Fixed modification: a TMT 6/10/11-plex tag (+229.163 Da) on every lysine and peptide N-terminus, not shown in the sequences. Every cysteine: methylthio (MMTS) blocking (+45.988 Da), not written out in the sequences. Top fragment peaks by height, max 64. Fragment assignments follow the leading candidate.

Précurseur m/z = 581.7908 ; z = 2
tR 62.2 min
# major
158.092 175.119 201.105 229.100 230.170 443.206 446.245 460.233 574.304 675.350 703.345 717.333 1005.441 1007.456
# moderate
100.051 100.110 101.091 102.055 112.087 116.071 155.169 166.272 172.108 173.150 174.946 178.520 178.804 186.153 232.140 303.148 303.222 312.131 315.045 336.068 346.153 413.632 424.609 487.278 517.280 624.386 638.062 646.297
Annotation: y1 at 175.119; y2 at 232.140; y4 at 460.233; y6 at 646.297; y7 at 717.333; b2 at 446.245; b3 at 517.280; b4 at 574.304; b5 at 703.345; y1-NH3 at 158.092; y3-NH3 at 346.153; y4-NH3 at 443.206; a1 at 303.222; a5 at 675.350; PM-CO internal at 201.105; PM internal at 229.100; E immonium at 102.055; R-NH3 immonium at 112.087; intact tag at 230.170
Top hit: TDAGEPMGR [99%]
Chemical formula: C44[13C]4H80N13[15N]O17S
Calculated mass: 1161.5651 Da
Precursor mass error: +1.7 ppm
Share of listed intensity explained: 71%
Backbone bonds with an ion: 6 of 8
Residues whose order the peaks leave open: T1-D2, P6-M7

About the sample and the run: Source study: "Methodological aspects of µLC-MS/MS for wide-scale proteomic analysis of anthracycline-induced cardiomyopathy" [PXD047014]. The sample was obtained from Oryctolagus cuniculus. The sample: strain: New Zealand White; material: left ventricular myocardium; tmt channels: daunorubicin-treated and saline control, 3 animals each. The digest was prepared with trypsin. Fragment spectra were generated by HCD and measured on Q Exactive.